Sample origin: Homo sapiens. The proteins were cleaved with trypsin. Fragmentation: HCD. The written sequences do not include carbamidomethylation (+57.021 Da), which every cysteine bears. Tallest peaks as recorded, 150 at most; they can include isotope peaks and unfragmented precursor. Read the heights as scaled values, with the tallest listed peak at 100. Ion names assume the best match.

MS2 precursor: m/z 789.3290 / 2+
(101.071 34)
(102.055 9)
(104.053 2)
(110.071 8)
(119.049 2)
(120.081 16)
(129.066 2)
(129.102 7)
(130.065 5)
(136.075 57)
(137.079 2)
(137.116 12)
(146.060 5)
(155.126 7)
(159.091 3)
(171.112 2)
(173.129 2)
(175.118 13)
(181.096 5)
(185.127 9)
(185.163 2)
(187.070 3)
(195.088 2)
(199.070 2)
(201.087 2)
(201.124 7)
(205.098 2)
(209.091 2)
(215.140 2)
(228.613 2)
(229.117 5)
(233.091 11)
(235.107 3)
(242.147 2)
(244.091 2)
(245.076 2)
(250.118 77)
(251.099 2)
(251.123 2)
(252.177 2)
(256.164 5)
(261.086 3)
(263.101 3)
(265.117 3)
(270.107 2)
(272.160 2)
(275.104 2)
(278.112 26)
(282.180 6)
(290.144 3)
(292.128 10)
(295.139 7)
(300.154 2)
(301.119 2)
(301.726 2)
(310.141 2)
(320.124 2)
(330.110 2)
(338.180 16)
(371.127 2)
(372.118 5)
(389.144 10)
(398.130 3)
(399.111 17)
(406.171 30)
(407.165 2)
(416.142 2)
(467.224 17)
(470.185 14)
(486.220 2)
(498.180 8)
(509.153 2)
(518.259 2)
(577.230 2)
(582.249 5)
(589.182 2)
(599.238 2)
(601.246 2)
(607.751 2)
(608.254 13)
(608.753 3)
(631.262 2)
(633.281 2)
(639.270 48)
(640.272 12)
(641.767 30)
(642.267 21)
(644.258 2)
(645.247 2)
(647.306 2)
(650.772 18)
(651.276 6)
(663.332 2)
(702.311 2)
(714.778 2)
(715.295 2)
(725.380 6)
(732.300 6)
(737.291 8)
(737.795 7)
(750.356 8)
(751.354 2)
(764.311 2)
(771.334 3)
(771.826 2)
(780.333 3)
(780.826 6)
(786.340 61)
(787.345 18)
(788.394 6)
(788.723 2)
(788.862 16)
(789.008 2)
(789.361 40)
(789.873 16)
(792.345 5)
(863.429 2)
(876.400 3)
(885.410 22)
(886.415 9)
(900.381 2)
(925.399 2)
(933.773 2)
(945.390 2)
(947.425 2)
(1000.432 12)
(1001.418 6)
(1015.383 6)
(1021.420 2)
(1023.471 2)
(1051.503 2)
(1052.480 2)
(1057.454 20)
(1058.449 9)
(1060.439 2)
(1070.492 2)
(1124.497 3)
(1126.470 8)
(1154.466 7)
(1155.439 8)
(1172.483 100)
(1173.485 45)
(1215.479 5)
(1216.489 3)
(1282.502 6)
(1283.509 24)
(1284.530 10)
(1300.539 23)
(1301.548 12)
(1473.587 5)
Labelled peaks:
1172.483,y10
250.118,a2
786.340,y6
136.075,Imm-Y
639.270,y5
1173.485,y10 isotope
101.071,Imm-Q
641.767,y11-H2O++
406.171,b3
278.112,b2
1283.509,y11-NH3
1300.539,y11
885.410,y7
642.267,y11-H2O++ isotope
1057.454,y9
650.772,y11++
787.345,y6 isotope
467.224,y3
338.180,y2
120.081,Imm-F
175.118,y1
1301.548,y11 isotope
640.272,y5 isotope
1000.432,y8
389.144,b3-NH3
292.128,internal-YQ
886.415,y7 isotope
102.055,Imm-E
1058.449,y9 isotope
1154.466,y10-H2O
732.300,y12++
651.276,y11++ isotope
582.249,y4
261.086,b2-NH3
251.123,a2 isotope
245.076,internal-DE
137.079,Imm-Y isotope
205.098,internal-FG
320.124,internal-FGD
244.091,internal-QN(+0.98)
416.142,internal-QN(+0.98)GD
Putative peptide: NYQN(+0.98)GDVFGDEYR
Match probability: 99%
Mods: deamidation on N4; Molecular formula: C68H92N18O26; Monoisotopic mass: 1576.6430 Da; Error: +0.3 ppm; Explained intensity: 63%; Taxon: Homo sapiens